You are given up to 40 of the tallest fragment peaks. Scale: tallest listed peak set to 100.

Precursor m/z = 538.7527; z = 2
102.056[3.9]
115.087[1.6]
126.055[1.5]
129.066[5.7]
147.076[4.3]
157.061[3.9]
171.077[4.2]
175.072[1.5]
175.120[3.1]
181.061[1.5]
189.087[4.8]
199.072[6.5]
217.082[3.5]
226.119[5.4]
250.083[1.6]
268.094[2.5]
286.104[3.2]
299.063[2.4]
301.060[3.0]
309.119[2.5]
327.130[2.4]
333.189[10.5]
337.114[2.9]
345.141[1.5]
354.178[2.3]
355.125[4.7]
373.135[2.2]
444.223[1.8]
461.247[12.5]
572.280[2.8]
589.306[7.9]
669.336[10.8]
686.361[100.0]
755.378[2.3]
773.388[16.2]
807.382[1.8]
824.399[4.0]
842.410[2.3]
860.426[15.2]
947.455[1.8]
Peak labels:
- y1 +R, 175.120
- y3 +GT, 333.189
- y4 +Q, 461.247
- y5 +Q, 589.306
- y6 +P, 686.361
- y7 +S, 773.388
- y8 +S, 860.426
- y9 +S, 947.455
- b2 +ES, 217.082
- y4-NH3, 444.223
- y5-NH3, 572.280
- y6-NH3, 669.336
- y7-H2O, 755.378
- y8-H2O, 842.410
- b2-H2O, 199.072
- b3-H2O, 286.104
- b4-H2O, 373.135
- a1, 102.056
- a2, 189.087
- int. SS-CO, 147.076
- int. SS-H2O, 157.061
- int. SS, 175.072
- int. PQ, 226.119
- int. PQQ, 354.178
Possible peptides:
#1 ESSSPQQGTR, probability 0.99
Mods: none
Molecular formula: C41H69N15O19
Precursor mass error: +1.3 ppm
Backbone bonds with an ion: 8 of 9
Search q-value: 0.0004
Protein's organism: Homo sapiens
Measured neutral mass: 1075.491 Da
Residues whose order the peaks leave open: G8-T9

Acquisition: Material from Homo sapiens was analysed. Sample conditions: extract: MHC class I immunoprecipitated peptides. There was no protease digestion in this experiment. Instrument of acquisition: orbitrap.